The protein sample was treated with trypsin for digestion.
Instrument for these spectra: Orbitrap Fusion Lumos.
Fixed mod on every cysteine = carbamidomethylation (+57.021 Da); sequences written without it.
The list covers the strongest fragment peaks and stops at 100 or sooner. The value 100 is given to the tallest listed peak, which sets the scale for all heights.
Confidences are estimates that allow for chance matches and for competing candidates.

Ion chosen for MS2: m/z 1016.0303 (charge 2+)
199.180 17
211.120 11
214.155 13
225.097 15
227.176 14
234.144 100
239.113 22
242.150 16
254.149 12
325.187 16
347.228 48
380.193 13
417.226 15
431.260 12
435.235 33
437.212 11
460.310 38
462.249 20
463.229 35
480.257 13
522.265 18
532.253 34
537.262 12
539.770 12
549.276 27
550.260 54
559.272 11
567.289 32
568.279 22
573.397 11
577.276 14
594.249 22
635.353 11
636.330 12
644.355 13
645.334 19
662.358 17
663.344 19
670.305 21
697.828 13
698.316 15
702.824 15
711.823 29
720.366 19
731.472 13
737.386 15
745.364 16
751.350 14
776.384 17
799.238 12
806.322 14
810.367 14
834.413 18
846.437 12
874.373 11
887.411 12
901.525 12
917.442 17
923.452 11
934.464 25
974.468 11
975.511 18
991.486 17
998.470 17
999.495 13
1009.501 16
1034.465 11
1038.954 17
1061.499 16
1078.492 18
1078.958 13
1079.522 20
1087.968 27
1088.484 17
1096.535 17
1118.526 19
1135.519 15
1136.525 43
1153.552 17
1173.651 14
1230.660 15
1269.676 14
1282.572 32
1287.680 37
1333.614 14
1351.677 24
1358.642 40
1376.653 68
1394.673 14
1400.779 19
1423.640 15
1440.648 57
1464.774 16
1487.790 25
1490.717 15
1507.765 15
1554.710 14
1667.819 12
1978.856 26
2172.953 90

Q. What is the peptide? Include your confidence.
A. QLTHSLGGGTGSGM(+15.99)GTLLISK, probability 99%

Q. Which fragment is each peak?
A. {"y2 +SK": 234.144, "y3 +I": 347.228, "y4 +L": 460.310, "y5 +L": 573.397, "y7 +GT": 731.472, "y15": 1351.677, "y16 +L": 1464.774, "b2 +QL": 242.150, "b4 +TH": 480.257, "b5 +S": 567.289, "b7 +LG": 737.386, "b11": 1009.501, "b12 +S": 1096.535, "b13 +G": 1153.552, "b13++": 577.276, "y13-CH4SO": 1173.651, "y14-CH4SO": 1230.660, "y15-CH4SO": 1287.680, "y16-CH4SO": 1400.779, "b3-H2O": 325.187, "b4-H2O": 462.249, "b4-NH3": 463.229, "b5-H2O": 549.276, "b5-NH3": 550.260, "b6-H2O": 662.358, "b6-NH3": 663.344, "b7-NH3": 720.366, "b9-NH3": 834.413, "b10-H2O": 934.464, "b11-H2O": 991.486, "b12-NH3": 1079.522, "b12-H2O++": 539.770, "b13-NH3": 1136.525, "b13-H2O++": 568.279, "b14-H2O": 1282.572, "b15-H2O++": 670.305, "b16-H2O": 1440.648, "b17-NH3": 1554.710, "b18-NH3": 1667.819, "a2": 214.155, "int(LL-CO)": 199.180, "int(TH-CO)": 211.120, "int(HS)": 225.097, "int(LL)": 227.176, "int(TH)": 239.113}

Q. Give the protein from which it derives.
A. Tubulin beta chain (g.3471, A0A1B6EWG6, Cuerna arida), residues 134 to 154; it is shared, with other genes numbering 4.

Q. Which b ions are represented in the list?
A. b2, b4, b5, b7, b11, b12 and b13.